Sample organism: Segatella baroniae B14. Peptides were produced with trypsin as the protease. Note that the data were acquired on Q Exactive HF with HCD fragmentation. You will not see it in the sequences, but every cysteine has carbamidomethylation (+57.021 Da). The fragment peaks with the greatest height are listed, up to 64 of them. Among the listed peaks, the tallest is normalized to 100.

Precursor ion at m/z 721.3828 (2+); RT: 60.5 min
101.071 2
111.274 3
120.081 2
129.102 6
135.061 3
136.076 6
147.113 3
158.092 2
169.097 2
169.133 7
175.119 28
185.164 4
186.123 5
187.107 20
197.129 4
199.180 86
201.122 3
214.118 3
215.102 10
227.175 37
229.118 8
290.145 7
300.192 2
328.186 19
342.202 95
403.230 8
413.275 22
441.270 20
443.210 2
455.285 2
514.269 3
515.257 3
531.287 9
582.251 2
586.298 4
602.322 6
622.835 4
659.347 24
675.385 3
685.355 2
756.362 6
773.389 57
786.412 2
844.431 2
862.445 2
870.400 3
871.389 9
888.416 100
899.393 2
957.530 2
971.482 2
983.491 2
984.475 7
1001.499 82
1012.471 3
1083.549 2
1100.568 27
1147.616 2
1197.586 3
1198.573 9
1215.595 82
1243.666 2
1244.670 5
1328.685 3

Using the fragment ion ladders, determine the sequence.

Taking the precursor at m/z 721.3828 with its charge of 2+, we get a neutral mass of 1440.751 Da.

y series from the C-terminal end, starting value H2O + H+ (19.018):
y1 175.119: +156.101 = R
y2 290.145: +115.026 = D
y3 403.230: +113.085 = L/I
y4 531.287: +128.057 = Q
y5 602.322: +71.035 = A
y6 659.347: +57.025 = G
y7 773.389: +114.042 = N
y8 888.416: +115.027 = D
y9 1001.499: +113.083 = L/I
y10 1100.568: +99.069 = V
y11 1215.595: +115.027 = D
y12 1328.685: +113.090 = L/I
Delta (MH+ - last y): 113.07 = L/I

b series | from N-terminus | start H+ (1.007):
b2 227.175: +226.168 = possibly L/I + L/I
b3 342.202: +115.027 = D
b4 441.270: +99.068 = V

Answer: the peptide is LIDVIDNGAQLDR, with calculated mass 1440.757 Da. The masses do not tell L from I, so that choice is not read from the ladders.

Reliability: 99%
Assignments:
101.071: imm Q
158.092: y1-NH3
175.119: y1
187.107: int(DV-CO)
199.180: a2
201.122: int(ID-CO)
215.102: int(DV)
227.175: b2
229.118: int(ID)
290.145: y2
328.186: int(IDV)
342.202: b3
403.230: y3
413.275: a4
441.270: b4
443.210: int(DVID)
531.287: y4
602.322: y5
659.347: y6
756.362: y7-NH3
773.389: y7
870.400: y8-H2O
871.389: y8-NH3
888.416: y8
983.491: y9-H2O
984.475: y9-NH3
1001.499: y9
1083.549: y10-NH3
1100.568: y10
1197.586: y11-H2O
1198.573: y11-NH3
1215.595: y11
1328.685: y12